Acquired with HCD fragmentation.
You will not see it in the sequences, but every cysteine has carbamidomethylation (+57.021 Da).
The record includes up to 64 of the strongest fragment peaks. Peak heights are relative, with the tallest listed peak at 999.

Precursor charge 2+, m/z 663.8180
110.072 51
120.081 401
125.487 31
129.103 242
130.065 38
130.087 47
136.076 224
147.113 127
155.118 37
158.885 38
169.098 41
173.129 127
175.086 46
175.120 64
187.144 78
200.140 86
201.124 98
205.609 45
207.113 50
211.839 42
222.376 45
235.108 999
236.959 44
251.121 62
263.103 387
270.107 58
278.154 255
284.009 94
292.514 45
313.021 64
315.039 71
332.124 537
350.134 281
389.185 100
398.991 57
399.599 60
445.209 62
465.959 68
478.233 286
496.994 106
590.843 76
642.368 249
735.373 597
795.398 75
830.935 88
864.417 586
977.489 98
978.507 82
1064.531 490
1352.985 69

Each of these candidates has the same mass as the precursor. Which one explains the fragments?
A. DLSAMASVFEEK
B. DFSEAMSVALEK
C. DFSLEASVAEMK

Candidate C: DFSLEASVAEMK. Matched b and y ion counts: 1 for A, 5 for B and 9 for C.

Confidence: near certain, 99%
Matched peaks: 147.113 [y1 +K] | 278.154 [y2 +M] | 478.233 [y4 +AE] | 735.373 [y7 +ASV] | 864.417 [y8 +E] | 977.489 [y9 +L] | 1064.531 [y10 +S] | 263.103 [b2 +DF] | 350.134 [b3 +S] | 129.103 [y1-H2O] | 130.087 [y1-NH3] | 389.185 [y3-H2O] | 332.124 [b3-H2O] | 445.209 [b4-H2O] | 235.108 [a2] | 173.129 [internal SL-CO] | 201.124 [internal SL] | 120.081 [Imm-F]